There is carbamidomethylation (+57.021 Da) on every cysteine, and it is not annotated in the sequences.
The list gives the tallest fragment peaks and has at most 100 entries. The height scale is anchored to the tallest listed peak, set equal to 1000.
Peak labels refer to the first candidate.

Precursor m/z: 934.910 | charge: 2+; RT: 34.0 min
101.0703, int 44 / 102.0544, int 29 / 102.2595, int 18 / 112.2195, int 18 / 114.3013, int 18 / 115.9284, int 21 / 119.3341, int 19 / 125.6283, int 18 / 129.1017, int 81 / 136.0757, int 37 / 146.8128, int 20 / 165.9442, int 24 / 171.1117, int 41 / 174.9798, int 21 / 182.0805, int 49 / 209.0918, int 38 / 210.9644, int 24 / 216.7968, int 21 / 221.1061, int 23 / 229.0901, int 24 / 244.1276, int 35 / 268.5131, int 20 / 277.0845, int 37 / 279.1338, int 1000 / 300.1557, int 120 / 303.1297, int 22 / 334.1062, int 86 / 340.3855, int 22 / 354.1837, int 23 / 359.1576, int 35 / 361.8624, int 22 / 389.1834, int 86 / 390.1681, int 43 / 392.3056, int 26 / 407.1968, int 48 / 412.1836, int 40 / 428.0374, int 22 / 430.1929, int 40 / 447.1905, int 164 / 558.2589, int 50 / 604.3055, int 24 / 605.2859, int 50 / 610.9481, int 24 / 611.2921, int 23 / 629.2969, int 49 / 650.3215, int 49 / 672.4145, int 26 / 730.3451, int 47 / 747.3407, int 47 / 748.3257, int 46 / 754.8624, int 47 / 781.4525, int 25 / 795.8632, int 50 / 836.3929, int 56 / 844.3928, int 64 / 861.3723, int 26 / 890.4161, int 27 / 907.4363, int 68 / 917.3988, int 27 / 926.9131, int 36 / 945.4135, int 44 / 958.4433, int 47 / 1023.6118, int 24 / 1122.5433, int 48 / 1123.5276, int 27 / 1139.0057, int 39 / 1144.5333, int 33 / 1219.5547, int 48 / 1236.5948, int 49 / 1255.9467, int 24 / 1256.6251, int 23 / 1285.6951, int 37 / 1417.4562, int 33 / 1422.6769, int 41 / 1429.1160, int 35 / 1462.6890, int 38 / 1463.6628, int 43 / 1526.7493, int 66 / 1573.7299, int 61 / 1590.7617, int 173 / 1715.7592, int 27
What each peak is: [(101.0703, "Imm-Q"), (102.0544, "Imm-E"), (136.0757, "Imm-Y"), (171.1117, "b2"), (182.0805, "y1"), (244.1276, "internal DK"), (277.0845, "internal EM[Oxidation]"), (279.1338, "y2"), (300.1557, "b3"), (334.1062, "internal GEM[Oxidation]"), (359.1576, "internal DDK"), (389.1834, "y3-H2O"), (390.1681, "y3-NH3"), (407.1968, "y3"), (430.1929, "internal ADDK"), (447.1905, "b4"), (650.3215, "y5"), (747.3407, "y6-H2O"), (748.3257, "y6-NH3"), (836.3929, "y7"), (861.3723, "b7")]
Likeliest peptide: LGEM[Oxidation]WNNTAADDKQPY - 0.99
Mods: oxidation on M4 | Elemental formula: C80H117N21O29S | Theoretical neutral mass: 1867.8047 Da | Matched intensity: 49% | Protein's organism: Homo sapiens | Residues the ladder does not order: L1-G2, W5-N7, T8-A9, A10-D11, D12-K13

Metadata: The specimen is from Homo sapiens. Fragmentation by HCD.